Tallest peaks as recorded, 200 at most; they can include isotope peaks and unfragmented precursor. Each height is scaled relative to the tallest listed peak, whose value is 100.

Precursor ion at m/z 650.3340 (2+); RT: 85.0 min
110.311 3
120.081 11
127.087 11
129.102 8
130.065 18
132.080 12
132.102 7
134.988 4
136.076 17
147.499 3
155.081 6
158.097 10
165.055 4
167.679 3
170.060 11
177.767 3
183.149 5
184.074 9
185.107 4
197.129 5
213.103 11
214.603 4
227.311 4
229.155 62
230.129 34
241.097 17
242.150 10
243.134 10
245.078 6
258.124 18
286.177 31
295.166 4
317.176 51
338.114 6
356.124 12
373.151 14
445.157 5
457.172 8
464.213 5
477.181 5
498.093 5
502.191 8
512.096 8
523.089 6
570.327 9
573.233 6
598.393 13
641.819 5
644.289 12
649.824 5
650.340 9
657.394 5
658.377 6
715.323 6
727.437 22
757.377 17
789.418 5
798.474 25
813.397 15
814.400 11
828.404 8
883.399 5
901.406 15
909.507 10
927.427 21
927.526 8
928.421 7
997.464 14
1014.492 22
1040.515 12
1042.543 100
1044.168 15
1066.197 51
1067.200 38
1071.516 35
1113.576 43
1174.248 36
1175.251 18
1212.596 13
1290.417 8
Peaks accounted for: 132.102 = y1, 229.155 = y2, 286.177 = y3, 598.393 = y6, 727.437 = y7, 798.474 = y8, 1042.543 = y10, 1113.576 = y11, 258.124 = b2, 373.151 = b3, 502.191 = b4, 573.233 = b5, 901.406 = b8, 1014.492 = b9, 1071.516 = b10, 909.507 = y9-H2O, 883.399 = b8-H2O, 997.464 = b9-NH3, 230.129 = a2, 641.819 = p-NH3++, 127.087 = internal-GP-CO, 155.081 = internal-GP, 242.150 = internal-ALG, 245.078 = internal-DE, 445.157 = internal-DEAE
Call: WADEAEKALGPL
Estimated confidence: secure, 99%
Calculated monoisotopic mass: 1298.6507 Da
Precursor error: +2.1 ppm
Cleavages seen: 10 of 11
Protein: P-selectin glycoprotein ligand 1 (SELPLG, Q14242)
Position in protein: 24-35
Species: Homo sapiens
Order not fixed by the main ion series: K7-A8

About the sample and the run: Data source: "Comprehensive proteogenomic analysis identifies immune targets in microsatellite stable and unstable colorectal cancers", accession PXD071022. The sample under study is from Homo sapiens. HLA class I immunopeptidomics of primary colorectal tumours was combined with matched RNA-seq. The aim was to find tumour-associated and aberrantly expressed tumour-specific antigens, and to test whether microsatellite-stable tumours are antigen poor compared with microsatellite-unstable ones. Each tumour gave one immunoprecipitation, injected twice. Sample conditions: material: primary tumor tissue (large intestine); clinical group: colorectal adenocarcinoma; extract: HLA class I peptides (W6/32 immunoprecipitation). A protease was not used on the sample before the peptides were measured. For these measurements the instrument was Orbitrap Ascend.